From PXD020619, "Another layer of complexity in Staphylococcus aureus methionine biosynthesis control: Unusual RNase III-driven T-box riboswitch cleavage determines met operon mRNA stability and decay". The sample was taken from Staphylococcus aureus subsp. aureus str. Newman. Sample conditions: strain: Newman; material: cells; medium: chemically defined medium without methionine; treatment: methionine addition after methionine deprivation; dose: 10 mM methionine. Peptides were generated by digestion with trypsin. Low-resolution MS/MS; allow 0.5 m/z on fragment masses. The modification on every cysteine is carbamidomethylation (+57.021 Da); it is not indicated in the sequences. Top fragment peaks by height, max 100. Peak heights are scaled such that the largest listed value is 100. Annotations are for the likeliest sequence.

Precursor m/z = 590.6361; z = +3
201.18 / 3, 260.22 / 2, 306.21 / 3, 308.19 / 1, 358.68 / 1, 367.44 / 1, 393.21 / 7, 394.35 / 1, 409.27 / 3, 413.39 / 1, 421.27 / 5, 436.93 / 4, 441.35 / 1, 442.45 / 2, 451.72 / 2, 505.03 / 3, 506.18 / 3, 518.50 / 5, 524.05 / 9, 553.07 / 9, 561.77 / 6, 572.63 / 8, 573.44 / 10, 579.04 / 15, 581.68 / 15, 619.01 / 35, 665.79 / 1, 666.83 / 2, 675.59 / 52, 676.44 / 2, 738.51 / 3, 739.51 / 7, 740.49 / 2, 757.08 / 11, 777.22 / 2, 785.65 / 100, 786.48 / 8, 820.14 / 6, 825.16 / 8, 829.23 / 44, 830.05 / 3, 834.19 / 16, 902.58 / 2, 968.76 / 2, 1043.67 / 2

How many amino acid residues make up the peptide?
16 residues in total.

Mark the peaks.
- y5, 579.04
- y8^2 +GVH, 436.93
- y10^2 +SY, 561.77
- y11^2 +N, 619.01
- y12^2 +I, 675.59
- y13^2 +Y, 757.08
- y14^2 +G, 785.65
- y14^3, 524.05
- y15^2 +S, 829.23
- b2 +LS, 201.18
- b4 +GY, 421.27
- a4, 393.21
- y15^3 or y10-18^2, 553.07

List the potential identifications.
LSGYINSYGVHSIHGR(+10) (0.99)

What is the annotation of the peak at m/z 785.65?
At m/z 785.65: y14^2, corresponding to the last 14 residues (GYINSYGVHSIHGR), charge 2+.

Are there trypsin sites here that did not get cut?
No, none.

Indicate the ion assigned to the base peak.
m/z 785.65: y14^2, the last 14 residues (GYINSYGVHSIHGR), charge 2+.